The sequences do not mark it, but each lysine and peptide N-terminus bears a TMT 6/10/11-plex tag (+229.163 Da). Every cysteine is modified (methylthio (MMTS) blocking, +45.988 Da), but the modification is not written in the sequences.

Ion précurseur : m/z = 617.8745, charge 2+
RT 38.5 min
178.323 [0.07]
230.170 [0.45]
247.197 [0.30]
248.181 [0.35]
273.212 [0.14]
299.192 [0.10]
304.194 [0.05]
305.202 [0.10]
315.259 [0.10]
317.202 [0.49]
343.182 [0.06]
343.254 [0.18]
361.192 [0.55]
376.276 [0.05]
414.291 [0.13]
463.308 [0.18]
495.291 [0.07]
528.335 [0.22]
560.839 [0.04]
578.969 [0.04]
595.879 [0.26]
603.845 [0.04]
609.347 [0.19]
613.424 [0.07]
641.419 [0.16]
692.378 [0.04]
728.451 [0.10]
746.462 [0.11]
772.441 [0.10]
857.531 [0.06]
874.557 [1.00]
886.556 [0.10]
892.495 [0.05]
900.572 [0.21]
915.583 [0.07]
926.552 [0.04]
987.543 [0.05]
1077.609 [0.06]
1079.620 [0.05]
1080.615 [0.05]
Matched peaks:
376.276	y1
463.308	y2
692.378	y4
892.495	y6
343.254	b1
772.441	b5
315.259	a1
230.170	tag ion
Putative IDs:
1. LSINN[Deamidated]SK (0.45)
2. LSIN[Deamidated]NSK (0.10)
Too few site-determining ions to place the modification firmly.

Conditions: Organism: Mus musculus. Recorded for this sample: strain: C57BL/6J; material: quadriceps muscle; extract: TiO2 phosphopeptide enrichment (acetyl-lysine flow-through); sex: male; mixed groups: young, aged, aged + Corylin, pooled reference. Digestion protease: trypsin. The mass spectrometer used for acquisition was Orbitrap Fusion Lumos.